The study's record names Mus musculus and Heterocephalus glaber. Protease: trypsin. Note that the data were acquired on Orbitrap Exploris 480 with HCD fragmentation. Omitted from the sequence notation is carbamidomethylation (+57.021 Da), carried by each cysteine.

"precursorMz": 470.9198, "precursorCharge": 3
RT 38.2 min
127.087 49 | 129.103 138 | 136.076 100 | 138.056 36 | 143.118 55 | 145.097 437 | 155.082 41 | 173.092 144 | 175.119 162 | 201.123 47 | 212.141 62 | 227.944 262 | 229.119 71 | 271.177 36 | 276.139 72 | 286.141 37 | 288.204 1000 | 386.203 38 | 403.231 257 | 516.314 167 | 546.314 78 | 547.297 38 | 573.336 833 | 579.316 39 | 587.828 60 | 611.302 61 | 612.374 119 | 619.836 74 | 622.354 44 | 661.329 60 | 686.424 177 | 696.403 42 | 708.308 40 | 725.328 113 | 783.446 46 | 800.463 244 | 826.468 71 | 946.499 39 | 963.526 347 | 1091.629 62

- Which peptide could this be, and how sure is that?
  {"TAM[Oxidation]KYNLGLDLR": "99%"}

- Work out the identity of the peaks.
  [(136.076, "immonium Y"), (145.097, "a(2)"), (155.082, "b(2)-H2O"), (173.092, "b(2)"), (175.119, "y(1)"), (201.123, "int. LD-CO"), (229.119, "int. LD"), (271.177, "y(2)-NH3"), (276.139, "int. M[Oxidation]K"), (286.141, "int. GLD"), (288.204, "y(2)"), (386.203, "y(3)-NH3"), (403.231, "y(3)"), (516.314, "y(4)"), (546.314, "y(9)++"), (573.336, "y(5)"), (619.836, "y(10)++"), (661.329, "b(6)-CH4SO"), (686.424, "y(6)"), (708.308, "b(6)-NH3"), (725.328, "b(6)"), (800.463, "y(7)"), (946.499, "y(8)-NH3"), (963.526, "y(8)"), (1091.629, "y(9)")]

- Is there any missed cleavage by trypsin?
  The sequence shows 1: after K4.